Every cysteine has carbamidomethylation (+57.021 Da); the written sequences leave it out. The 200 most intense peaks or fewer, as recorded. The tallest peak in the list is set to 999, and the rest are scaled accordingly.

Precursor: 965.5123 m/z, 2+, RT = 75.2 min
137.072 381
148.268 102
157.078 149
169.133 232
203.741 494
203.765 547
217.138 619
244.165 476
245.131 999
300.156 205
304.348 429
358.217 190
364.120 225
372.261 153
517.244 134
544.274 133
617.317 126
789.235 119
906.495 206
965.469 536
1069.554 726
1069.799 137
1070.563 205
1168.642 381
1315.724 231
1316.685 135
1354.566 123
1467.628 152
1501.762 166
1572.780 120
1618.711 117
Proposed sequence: LMLADAFVYGQTTFKPK
Posterior probability: 0.99
Alternatives: n/a
Modified residues: none | Formula: C91H140N20O24S | Monoisotopic mass: 1929.0070 Da
Interpreted peaks: 245.131 [b(2)+], 1069.554 [y(9)+], 217.138 [a(2)+], 244.165 [y(2)+], 1168.642 [y(10)+], 1315.724 [y(11)+], 906.495 [y(8)+], 1070.563 [y(9)+ M+1], 300.156 [internal LAD], 358.217 [b(3)+], 1501.762 [y(13)+], 372.261 [y(3)+], 544.274 [b(5)+], 1572.780 [y(14)+]

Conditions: Biological source: Anopheles gambiae str. PEST. Sample conditions: material: female atrium (lower reproductive tract); treatment: mated to unlabelled male; time: 24 hours post-mating; extract: pellet (insoluble fraction). Cleaved with trypsin. Which instrument and fragmentation? Q Exactive HF and HCD.